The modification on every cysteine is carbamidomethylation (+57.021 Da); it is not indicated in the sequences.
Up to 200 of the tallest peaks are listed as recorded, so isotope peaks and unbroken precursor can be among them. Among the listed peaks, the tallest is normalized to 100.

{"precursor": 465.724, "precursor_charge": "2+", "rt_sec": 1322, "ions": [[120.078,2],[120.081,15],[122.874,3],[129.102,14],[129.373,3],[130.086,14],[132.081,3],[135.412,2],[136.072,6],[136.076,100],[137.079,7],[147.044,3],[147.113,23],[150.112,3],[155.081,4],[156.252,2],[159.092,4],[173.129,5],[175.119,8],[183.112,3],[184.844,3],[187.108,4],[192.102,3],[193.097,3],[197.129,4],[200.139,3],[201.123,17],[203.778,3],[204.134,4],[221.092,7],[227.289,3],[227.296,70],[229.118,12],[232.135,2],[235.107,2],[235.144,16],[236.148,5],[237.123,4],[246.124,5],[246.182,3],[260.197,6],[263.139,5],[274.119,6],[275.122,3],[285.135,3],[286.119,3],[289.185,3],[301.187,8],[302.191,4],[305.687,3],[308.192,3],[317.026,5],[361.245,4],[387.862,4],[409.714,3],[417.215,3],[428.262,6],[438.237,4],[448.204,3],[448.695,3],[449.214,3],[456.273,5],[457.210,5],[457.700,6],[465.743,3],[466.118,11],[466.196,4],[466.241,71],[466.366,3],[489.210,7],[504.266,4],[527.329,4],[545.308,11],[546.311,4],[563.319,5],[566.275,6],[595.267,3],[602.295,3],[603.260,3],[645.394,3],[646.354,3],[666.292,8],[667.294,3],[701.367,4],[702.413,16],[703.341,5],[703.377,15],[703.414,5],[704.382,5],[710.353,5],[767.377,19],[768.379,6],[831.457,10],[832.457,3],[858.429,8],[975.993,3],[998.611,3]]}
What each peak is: 147.113 [y1]; 260.197 [y2]; 361.245 [y3]; 563.319 [y4]; 710.353 [y5]; 767.377 [y6]; 221.092 [b2]; 129.102 [y1-H2O]; 130.086 [y1-NH3]; 545.308 [y4-H2O]; 646.354 [y5-CH4SO]; 703.377 [y6-CH4SO]; 193.097 [a2]; 457.210 [precursor-NH3^2+]; 417.215 [int. W[Oxidation]TI]; 136.076 [Imm-Y]; 159.092 [Imm-W]; 137.079 [Imm-Y iso1]; 546.311 [y4-H2O iso1]; 704.382 [y6-CH4SO iso1]; 768.379 [y6 iso1]
ID: YGM[Oxidation]W[Oxidation]TIK
ID confidence: 90%
Other candidates: none close
Modified residues: oxidation on M3 and oxidation on W4
Elemental formula: C43H63N9O12S
Calculated mass: 929.4317 Da
Matched intensity: 35%
Bonds covered: 6 of 6
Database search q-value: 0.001
Protein: Complement C5 (C5, P01031)
Species: Homo sapiens
Neutral mass: 929.433 Da
Order not shown by the fragments: none

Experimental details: The biological material was derived from Homo sapiens. Enzymatic digestion was performed using trypsin. How were the spectra acquired? On Orbitrap Exploris 480, using HCD.